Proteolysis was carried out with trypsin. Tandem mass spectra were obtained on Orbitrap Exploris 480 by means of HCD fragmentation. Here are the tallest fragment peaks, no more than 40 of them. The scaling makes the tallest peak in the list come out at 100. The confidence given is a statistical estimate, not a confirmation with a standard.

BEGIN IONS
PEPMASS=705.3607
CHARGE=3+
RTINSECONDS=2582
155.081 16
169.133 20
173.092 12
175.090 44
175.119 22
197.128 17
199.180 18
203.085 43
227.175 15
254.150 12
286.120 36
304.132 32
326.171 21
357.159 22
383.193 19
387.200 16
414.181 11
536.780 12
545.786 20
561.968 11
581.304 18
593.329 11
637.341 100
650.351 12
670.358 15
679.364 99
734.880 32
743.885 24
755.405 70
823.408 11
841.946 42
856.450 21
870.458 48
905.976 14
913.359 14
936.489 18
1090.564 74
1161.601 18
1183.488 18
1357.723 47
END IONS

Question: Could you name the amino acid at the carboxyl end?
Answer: Arginine [R].

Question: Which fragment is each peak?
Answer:
y1 175.12
y3 387.20
y7 755.41
y8 856.45
y10 1090.56
y10^2+ 545.79
y11 1161.60
y11^2+ 581.30
y13 1357.72
y13^2+ 679.36
y14^2+ 743.89
y16^2+ 841.95
y17^2+ 870.46
y18^2+ 905.98
b2 203.09
b3 304.13
y10-H2O^2+ 536.78
y13-H2O^2+ 670.36
y14-H2O^2+ 734.88
b3-H2O 286.12
b4-H2O 357.16
b5-H2O 414.18
a2 175.09
int GP 155.08
int PV-CO 169.13
int TA 173.09
int PV 197.13
int GPV 254.15
int PVE 326.17
int GPVE 383.19
int PVEPVA 593.33

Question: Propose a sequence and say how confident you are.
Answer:
  AMTAGPVEPVAPHTPATVPDR [0.99]